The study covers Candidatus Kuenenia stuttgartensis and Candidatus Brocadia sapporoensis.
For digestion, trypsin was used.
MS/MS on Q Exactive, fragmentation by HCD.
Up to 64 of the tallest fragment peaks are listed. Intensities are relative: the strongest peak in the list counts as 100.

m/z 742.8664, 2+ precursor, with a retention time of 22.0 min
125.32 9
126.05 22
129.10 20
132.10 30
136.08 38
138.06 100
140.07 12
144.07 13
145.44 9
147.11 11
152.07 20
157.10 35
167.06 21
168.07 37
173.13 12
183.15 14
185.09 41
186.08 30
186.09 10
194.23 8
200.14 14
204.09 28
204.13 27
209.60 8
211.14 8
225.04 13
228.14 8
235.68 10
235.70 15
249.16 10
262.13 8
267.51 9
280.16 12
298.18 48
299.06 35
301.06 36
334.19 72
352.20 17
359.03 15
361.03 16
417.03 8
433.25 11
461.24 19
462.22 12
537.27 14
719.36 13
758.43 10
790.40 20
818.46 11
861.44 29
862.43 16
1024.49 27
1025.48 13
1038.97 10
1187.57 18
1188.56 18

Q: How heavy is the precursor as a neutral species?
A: The calculation (m/z − 1.00728) × 2 returns 1483.718 Da.

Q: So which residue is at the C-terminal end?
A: That is lysine (K).

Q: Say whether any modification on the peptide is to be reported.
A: Modifications to report: none.

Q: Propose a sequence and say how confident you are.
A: SPIYYAAGSIEEGK (99%)

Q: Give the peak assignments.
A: y1-H2O at 129.10, immonium Y at 136.08, y1 at 147.11, a2 at 157.10, b2 at 185.09, y2 at 204.13, b3-H2O at 280.16, b3 at 298.18, a4 at 433.25, b4 at 461.24, y4 at 462.22, y7 at 719.36, y8 at 790.40, y9 at 861.44, y10 at 1024.49, y11 at 1187.57

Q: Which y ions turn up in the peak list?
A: y1, y2, y4, y7, y8, y9, y10 and y11.